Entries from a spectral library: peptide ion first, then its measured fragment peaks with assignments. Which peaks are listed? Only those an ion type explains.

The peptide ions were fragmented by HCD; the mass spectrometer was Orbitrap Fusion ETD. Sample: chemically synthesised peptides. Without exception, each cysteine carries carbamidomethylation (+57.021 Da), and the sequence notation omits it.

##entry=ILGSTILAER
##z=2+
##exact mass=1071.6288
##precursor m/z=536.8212
• mz=175.119 int=5 (y1)
• mz=199.180 int=44 (a2)
• mz=227.175 int=17 (b2)
• mz=284.195 int=4 (b3)
• mz=304.161 int=1 (y2)
• mz=359.191 int=1 (internal-LGST)
• mz=375.198 int=4 (y3)
• mz=454.265 int=2 (b5-18)
• mz=488.282 int=9 (y4)
• mz=601.365 int=8 (y5)
• mz=702.413 int=8 (y6)
• mz=789.445 int=8 (y7)
• mz=828.457 int=4 (y8-18)
• mz=829.446 int=2 (y8-17)
• mz=846.466 int=100 (y8)
• mz=941.540 int=1 (y9-18)
• mz=959.551 int=19 (y9)
//
Certainty: 99%

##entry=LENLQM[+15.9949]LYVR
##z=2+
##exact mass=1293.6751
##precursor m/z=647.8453
• mz=101.071 int=3 (imm(Q))
• mz=102.055 int=5 (imm(E))
• mz=136.075 int=13 (imm(Y))
• mz=175.119 int=38 (y1)
• mz=200.139 int=29 (internal-NL-28)
• mz=215.139 int=75 (a2)
• mz=226.082 int=4 (internal-EN-18)
• mz=228.133 int=12 (internal-NL)
• mz=243.133 int=76 (b2)
• mz=244.092 int=9 (internal-EN)
• mz=274.187 int=34 (y2)
• mz=339.166 int=11 (b3-18)
• mz=356.193 int=3 (internal-NLQ)
• mz=357.176 int=71 (b3)
• mz=413.216 int=9 (y6^2)
• mz=437.250 int=42 (y3)
• mz=442.264 int=12 (a4)
• mz=470.260 int=13 (b4)
• mz=550.335 int=36 (y4)
• mz=598.325 int=3 (b5)
• mz=633.372 int=34 (y5-64)
• mz=639.330 int=11 (prec-17^2)
• mz=697.369 int=56 (y5)
• mz=728.326 int=4 (b6-17)
• mz=761.433 int=52 (y6-64)
• mz=808.403 int=21 (y6-17)
• mz=825.427 int=100 (y6)
• mz=874.514 int=29 (y7-64)
• mz=938.512 int=33 (y7)
• mz=988.555 int=58 (y8-64)
• mz=1035.531 int=11 (y8-17)
• mz=1052.555 int=71 (y8)
• mz=1117.596 int=4 (y9-64)
• mz=1164.574 int=8 (y9-17)
• mz=1181.598 int=13 (y9)
//
Certainty: 99%